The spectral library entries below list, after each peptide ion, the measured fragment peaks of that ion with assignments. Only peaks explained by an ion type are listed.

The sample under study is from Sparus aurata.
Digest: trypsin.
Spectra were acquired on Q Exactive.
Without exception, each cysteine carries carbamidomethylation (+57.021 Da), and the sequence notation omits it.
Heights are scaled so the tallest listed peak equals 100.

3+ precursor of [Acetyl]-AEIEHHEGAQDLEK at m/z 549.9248
[114.054,43] b1;
[129.101,100] y1-H2O;
[130.085,56] y1-NH3;
[147.112,87] y1;
[243.096,25] b2;
[258.143,23] y2-H2O;
[276.153,12] y2;
[389.236,16] y3;
[513.743,15] y9^2+;
[582.273,15] y10^2+;
[630.265,14] b11^2+;
[637.788,11] y11-H2O^2+;
[638.287,15] y11-H2O^2+ 13C;
[703.338,16] y12^2+;
[703.835,17] y12^2+ 13C;
[760.378,21] y7;
[767.853,15] y13^2+;
[889.420,18] y8;
[1026.481,22] y9
Reliability: almost certain, 99%

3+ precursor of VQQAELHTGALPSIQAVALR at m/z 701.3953
[157.096,11] PS-CO internal;
[171.112,17] AV internal;
[173.127,7] SI-CO internal;
[175.118,22] y1;
[185.091,21] PS internal;
[200.138,7] a2;
[201.122,8] SI internal;
[211.106,21] b2-NH3;
[228.133,48] b2;
[239.112,8] HT internal;
[242.148,7] IQ internal;
[251.149,6] LH internal;
[329.144,6] QAE internal;
[359.238,12] y3;
[458.306,13] y4;
[477.788,24] y9^2+;
[529.343,33] y5;
[640.375,6] y6-NH3;
[657.399,43] y6;
[669.351,10] b6;
[717.412,6] y14^2+;
[770.483,18] y7;
[857.515,23] y8;
[907.459,7] b8;
[929.013,14] y18-H2O^2+;
[929.512,22] y18-NH3^2+;
[938.021,7] y18^2+;
[938.523,11] y18^2+ 13C;
[954.567,100] y9;
[1035.515,18] b10;
[1067.648,12] y10;
[1148.599,19] b11;
[1195.709,16] y12;
[1296.756,20] y13;
[1433.812,6] y14
Reliability: almost certain, 99%